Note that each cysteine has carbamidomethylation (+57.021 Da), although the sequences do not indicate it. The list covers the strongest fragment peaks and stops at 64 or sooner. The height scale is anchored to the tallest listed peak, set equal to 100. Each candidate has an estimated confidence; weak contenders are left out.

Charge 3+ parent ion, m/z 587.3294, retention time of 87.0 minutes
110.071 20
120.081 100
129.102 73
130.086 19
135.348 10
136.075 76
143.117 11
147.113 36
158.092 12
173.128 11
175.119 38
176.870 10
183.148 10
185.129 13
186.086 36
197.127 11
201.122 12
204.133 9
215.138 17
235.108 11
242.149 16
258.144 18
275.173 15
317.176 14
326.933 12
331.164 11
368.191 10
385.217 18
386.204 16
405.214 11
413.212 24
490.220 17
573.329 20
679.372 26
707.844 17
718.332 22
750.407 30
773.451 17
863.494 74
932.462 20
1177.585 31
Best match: NANLVGQSIIAYLQQK
Reliability: highly likely
Alternative assignments: n/a
Elemental formula: C78H130N22O24
Monoisotopic mass: 1758.9628 Da
Explained intensity: 50%
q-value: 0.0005
Precursor neutral mass: 1758.966 Da
Residues the ladder does not order: N1-A2, N3-L4, V5-I9, Y12-Q14
Peak annotations: 129.10 [y1-18], 130.09 [y1-17], 136.08 [Y immonium], 147.11 [y1], 158.09 [a2], 186.09 [b2], 258.14 [y2-17], 275.17 [y2], 385.22 [y3-18], 386.20 [y3-17], 405.21 [int YLQ], 413.21 [b4], 679.37 [y5], 750.41 [y6], 863.49 [y7]

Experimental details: This one is from Apis mellifera. enzyme=trypsin. The mass spectrometer was Q Exactive.